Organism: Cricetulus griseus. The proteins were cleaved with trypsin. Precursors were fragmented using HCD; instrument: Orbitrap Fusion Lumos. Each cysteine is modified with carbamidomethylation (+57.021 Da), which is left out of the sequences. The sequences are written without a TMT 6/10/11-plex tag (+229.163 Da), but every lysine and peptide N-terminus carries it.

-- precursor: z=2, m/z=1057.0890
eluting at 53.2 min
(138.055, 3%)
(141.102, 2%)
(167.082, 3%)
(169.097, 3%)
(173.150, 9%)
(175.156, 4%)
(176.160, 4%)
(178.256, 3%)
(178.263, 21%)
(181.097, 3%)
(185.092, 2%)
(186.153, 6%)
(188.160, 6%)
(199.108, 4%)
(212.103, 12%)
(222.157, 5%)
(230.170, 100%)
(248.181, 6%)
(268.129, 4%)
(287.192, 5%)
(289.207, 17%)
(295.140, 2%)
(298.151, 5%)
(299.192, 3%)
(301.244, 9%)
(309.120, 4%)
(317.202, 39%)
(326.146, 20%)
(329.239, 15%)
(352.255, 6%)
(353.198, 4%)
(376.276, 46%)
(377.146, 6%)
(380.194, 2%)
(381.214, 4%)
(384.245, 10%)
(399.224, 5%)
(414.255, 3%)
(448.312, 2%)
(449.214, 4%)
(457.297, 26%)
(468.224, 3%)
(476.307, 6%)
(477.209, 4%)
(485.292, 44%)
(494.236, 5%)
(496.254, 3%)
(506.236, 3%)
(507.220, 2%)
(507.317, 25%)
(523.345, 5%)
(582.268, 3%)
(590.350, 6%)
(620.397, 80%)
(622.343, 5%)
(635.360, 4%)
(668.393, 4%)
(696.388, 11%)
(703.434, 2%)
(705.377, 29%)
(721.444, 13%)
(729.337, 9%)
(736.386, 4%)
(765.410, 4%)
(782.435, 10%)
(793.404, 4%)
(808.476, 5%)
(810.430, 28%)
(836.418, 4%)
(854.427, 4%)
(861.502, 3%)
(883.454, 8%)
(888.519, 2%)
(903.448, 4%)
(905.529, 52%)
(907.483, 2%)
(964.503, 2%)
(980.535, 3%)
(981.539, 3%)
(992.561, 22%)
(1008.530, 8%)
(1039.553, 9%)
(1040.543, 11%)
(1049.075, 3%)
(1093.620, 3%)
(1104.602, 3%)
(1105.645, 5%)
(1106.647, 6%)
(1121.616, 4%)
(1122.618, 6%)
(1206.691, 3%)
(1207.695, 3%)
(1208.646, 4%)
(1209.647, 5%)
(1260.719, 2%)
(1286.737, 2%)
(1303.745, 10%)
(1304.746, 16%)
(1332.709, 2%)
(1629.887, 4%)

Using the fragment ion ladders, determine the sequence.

The uncharged mass of the precursor at m/z 1057.0890 (2+) is 2112.163 Da.

We read the y series from the C-terminus, starting from water plus a proton (19.018):
y1 376.276: +357.258 = K(+229.16)
y2 523.345: +147.069 = F
y3 620.397: +97.052 = P
y4 721.444: +101.047 = T
y5 808.476: +87.032 = S
y6 905.529: +97.053 = P
y7 992.561: +87.032 = S
y8 1105.645: +113.084 = L/I
y9 1206.691: +101.046 = T
y10 1303.745: +97.054 = P
Intact peptide (MH+) less the final y ion: 809.43 = a stretch that the mass alone does not identify

b series, N-terminal end first, starting from the mass of a proton (1.007):
b1 317.202: +316.195 = S with the terminal +229.16
b2 414.255: +97.053 = P
b3 485.292: +71.037 = A
b5 696.388: +211.096 = a gap consistent with N + P
b6 810.430: +114.042 = N
b7 907.483: +97.053 = P
b8 1008.530: +101.047 = T
b9 1121.616: +113.086 = L/I
b10 1208.646: +87.030 = S

These singly charged ions give only part of the sequence: SPA{211.096}NPTLSPSTPFK. L stands for leucine or isoleucine, which have the same mass.

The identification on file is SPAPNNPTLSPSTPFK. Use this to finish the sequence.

211.096 = PN (calculated 211.096)
Calculated mass 2112.162 Da; observed 2112.163 Da.

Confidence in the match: firm
Assignments: internal PA-CO 141.10 | internal SP-H2O 167.08 | internal PA 169.10 | internal PT-H2O 181.10 | internal SP 185.09 | internal PT 199.11 | internal PN 212.10 | whole tag 230.17 | a1 289.21 | b1 317.20 | internal PNN 326.15 | y1 376.28 | internal PAPN 380.19 | internal PTLS 399.22 | b2 414.26 | a3 457.30 | b3 485.29 | internal PAPNN 494.24 | y2 523.35 | y3 620.40 | a5 668.39 | b5 696.39 | y4-H2O 703.43 | y4 721.44 | a6 782.44 | b6-NH3 793.40 | y5 808.48 | b6 810.43 | y6 905.53 | b7 907.48 | a8 980.54 | a8 iso1 981.54 | y7 992.56 | b8 1008.53 | a9 1093.62 | y8 1105.65 | y8 iso1 1106.65 | b9 1121.62 | b9 iso1 1122.62 | y9 1206.69 | y9 iso1 1207.70 | b10 1208.65 | b10 iso1 1209.65 | y10 1303.75